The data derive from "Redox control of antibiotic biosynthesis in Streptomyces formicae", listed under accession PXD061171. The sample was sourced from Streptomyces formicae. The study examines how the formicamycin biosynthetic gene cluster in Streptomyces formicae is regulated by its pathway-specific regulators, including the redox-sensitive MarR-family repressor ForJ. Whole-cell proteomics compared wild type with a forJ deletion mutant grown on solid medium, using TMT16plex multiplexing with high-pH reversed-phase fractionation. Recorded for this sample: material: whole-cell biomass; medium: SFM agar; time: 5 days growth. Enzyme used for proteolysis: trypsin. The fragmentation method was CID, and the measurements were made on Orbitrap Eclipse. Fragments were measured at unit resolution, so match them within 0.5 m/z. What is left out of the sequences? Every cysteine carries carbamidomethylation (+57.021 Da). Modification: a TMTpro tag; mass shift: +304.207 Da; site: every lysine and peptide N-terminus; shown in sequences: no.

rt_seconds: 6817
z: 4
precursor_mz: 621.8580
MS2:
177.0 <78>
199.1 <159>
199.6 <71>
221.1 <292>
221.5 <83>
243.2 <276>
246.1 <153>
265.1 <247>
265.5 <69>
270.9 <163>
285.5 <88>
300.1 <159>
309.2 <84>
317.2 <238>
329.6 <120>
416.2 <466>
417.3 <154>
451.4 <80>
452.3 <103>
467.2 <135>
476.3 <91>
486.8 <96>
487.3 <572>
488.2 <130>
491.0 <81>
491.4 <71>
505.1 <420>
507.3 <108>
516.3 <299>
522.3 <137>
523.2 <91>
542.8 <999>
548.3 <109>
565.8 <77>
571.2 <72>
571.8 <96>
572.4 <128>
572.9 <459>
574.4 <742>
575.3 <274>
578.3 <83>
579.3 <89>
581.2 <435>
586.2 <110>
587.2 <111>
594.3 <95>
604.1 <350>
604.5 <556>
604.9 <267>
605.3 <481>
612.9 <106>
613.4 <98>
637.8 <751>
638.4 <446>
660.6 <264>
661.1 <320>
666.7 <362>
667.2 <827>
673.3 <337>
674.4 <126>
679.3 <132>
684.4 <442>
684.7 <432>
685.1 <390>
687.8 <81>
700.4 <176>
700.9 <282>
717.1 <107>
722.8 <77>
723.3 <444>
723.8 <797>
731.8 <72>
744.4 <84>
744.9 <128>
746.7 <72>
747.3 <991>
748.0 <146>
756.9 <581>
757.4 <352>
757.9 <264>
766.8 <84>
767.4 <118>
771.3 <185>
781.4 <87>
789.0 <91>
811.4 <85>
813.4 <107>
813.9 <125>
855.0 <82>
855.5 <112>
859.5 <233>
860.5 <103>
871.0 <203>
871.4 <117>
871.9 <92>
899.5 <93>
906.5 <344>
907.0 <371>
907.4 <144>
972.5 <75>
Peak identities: 246.1: y2; 317.2: y3; 416.2: y4; 487.3: y5; 574.4: y6; 673.3: y7; 744.4: y8; 859.5: y9; 972.5: y10; 571.8: b8^2+; 700.4: b11^2+; 756.9: b12^2+; 813.4: b13^2+; 871.0: b14^2+; 907.0: b15^2+; 417.3: y4 isotope; 488.2: y5 isotope; 575.3: y6 isotope; 674.4: y7 isotope; 860.5: y9 isotope
Call: TADRLPAIADALLDAVSAVAAR (prob. 99%)
PTMs: only the fixed ones | Precursor error: -0.1 ppm | Matched intensity: 22% | Cleavages seen: 11 of 21 | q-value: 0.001 | Protein's organism: Streptomyces formicae | Order not fixed by the main ion series: T1-I8, A9-A11, A21-R22